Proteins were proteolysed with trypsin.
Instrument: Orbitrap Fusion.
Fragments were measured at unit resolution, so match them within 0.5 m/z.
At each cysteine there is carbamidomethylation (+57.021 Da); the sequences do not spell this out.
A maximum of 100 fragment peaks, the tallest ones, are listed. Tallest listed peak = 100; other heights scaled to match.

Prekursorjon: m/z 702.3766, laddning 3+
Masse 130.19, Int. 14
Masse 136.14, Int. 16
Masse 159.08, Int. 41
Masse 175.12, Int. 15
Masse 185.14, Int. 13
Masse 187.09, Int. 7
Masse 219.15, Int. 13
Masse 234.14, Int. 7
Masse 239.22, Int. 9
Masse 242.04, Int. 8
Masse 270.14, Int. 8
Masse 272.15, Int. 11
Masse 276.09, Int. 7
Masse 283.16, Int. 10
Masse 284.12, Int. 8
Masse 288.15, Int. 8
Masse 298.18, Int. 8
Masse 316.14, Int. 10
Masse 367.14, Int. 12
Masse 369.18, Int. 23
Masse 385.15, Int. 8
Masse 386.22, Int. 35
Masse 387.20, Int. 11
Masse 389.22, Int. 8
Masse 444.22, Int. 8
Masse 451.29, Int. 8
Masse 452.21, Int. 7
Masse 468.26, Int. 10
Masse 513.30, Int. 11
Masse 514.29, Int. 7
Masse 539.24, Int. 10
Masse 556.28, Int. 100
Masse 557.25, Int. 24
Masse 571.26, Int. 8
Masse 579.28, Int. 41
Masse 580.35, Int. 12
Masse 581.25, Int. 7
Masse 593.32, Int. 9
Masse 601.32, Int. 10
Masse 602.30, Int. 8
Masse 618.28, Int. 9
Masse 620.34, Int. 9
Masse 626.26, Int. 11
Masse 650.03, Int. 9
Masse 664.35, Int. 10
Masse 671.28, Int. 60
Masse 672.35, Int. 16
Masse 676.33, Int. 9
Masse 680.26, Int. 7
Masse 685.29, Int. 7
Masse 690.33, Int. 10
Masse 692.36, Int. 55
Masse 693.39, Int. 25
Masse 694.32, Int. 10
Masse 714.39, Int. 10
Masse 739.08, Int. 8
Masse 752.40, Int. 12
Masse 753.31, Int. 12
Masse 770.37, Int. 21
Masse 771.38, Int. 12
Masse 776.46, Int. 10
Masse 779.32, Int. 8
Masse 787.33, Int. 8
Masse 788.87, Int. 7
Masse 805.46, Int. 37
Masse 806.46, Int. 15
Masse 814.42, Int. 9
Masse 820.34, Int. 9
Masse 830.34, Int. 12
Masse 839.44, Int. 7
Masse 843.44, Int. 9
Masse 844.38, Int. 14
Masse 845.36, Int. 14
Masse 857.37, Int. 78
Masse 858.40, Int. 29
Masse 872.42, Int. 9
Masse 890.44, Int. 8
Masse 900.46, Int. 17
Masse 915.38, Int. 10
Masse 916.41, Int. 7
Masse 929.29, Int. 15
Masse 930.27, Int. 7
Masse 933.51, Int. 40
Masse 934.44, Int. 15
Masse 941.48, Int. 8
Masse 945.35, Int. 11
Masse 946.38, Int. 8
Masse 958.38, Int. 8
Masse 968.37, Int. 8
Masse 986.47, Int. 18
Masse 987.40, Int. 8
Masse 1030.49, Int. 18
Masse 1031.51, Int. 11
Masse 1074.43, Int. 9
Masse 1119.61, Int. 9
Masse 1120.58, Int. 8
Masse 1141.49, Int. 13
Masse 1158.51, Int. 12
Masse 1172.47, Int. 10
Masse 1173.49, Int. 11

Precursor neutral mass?
Mass (neutral) 2104.108 Da, computed as (m/z − 1.00728) × 3.

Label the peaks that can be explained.
mz,ion
159.08,imm W
175.12,y1
185.14,a2
369.18,y3-17
386.22,y3
387.20,y3 iso1
451.29,b4
539.24,y5-17
556.28,y5
557.25,y5 iso1
579.28,b5
580.35,b5 iso1
664.35,a6
671.28,y6
672.35,y6 iso1
692.36,b6
693.39,b6 iso1
752.40,y7-18
753.31,y7-17
770.37,y7
771.38,y7 iso1
805.46,b7
806.46,b7 iso1
839.44,y8-18
857.37,y8
858.40,y8 iso1
933.51,b8
934.44,b8 iso1
986.47,y9
987.40,y9 iso1
1119.61,b9
1120.58,b9 iso1
1172.47,y10

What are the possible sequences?
IVTHQIIQWESVDGLPNR, probability 0.99

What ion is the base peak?
The signal at m/z 556.28 corresponds to y5, namely the last 5 residues (GLPNR), charge 1+.

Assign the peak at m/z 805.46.
It is b7 at m/z 805.46: the first 7 residues (IVTHQII), charge 1+.

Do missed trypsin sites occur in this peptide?
Missed sites: 0.